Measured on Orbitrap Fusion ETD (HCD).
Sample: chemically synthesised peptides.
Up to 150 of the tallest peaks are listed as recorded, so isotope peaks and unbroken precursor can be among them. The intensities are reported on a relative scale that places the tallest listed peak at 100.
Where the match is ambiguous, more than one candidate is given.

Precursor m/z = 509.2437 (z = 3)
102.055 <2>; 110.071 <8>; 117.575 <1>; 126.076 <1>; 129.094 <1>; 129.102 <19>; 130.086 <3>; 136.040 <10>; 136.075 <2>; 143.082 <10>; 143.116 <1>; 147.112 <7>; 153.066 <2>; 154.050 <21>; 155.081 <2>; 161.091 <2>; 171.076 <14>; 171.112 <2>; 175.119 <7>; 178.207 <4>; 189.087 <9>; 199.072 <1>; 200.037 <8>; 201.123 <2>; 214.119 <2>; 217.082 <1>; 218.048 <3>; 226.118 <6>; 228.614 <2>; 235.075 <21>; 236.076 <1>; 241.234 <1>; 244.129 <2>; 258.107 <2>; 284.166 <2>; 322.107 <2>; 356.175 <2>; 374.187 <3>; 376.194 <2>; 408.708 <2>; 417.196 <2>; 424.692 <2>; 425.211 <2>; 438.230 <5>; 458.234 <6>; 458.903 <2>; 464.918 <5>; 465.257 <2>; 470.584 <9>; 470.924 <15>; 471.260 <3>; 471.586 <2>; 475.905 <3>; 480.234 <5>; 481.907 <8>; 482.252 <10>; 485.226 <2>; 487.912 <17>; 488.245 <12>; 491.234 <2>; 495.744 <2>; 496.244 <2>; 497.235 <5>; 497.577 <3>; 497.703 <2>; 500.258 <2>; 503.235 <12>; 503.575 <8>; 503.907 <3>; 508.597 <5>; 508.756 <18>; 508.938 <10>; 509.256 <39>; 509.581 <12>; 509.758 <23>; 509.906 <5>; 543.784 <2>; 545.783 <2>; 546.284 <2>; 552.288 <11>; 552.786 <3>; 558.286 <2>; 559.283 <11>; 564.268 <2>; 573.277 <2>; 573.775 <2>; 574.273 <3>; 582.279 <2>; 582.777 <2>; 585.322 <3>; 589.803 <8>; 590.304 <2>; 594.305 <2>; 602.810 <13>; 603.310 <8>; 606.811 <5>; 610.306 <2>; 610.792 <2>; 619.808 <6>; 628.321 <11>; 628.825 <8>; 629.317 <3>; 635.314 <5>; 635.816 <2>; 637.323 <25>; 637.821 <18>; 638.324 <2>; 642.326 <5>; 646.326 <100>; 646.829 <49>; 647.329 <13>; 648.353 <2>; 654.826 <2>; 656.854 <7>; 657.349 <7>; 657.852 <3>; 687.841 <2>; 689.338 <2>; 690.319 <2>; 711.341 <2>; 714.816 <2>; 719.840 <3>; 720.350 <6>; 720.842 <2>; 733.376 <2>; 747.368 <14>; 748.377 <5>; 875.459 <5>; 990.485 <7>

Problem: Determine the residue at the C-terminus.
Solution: Lysine (K)

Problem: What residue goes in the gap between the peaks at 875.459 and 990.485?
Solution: Delta = 115.026; match: aspartate (D) (residue mass 115.027).

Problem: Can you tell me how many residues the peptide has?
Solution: 14 residues.

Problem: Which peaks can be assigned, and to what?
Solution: 147.11: y1; 284.17: y2; 458.23: y4; 559.28: y5; 646.33: y6; 747.37: y7; 374.19: y7²⁺; 875.46: y8; 438.23: y8²⁺; 990.49: y9; 495.74: y9²⁺; 552.29: y10²⁺; 602.81: y11²⁺; 719.84: y13²⁺; 480.23: y13³⁺; 235.08: b2; 322.11: b3; 690.32: b13²⁺; 129.10: y1-H2O; 130.09: y1-NH3; 543.78: y10-NH3²⁺; 594.31: y11-NH3²⁺; 637.32: y12-H2O²⁺; 687.84: y13-CH4SO²⁺; 711.34: y13-NH3²⁺; 171.08: b2-CH4SO; 258.11: b3-CH4SO; 487.91: precursor-CH4SO³⁺; 503.24: precursor-H2O³⁺; 161.09: int(ST-CO); 189.09: int(ST); 244.13: int(DK); 417.20: int(STLD); 110.07: immonium H; 236.08: b2 isotope; 488.25: precursor-CH4SO³⁺ isotope; 496.24: y9²⁺ isotope; 503.58: precursor-H2O³⁺ isotope; 503.91: precursor-H2O³⁺ 2nd isotope; 552.79: y10²⁺ isotope; 603.31: y11²⁺ isotope; 637.82: y12-H2O²⁺ isotope; 638.32: y12-H2O²⁺ 2nd isotope; 647.33: y6 isotope; 748.38: y7 isotope

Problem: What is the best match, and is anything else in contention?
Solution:
* SM[Oxidation]STLDKTSTSSHK 99%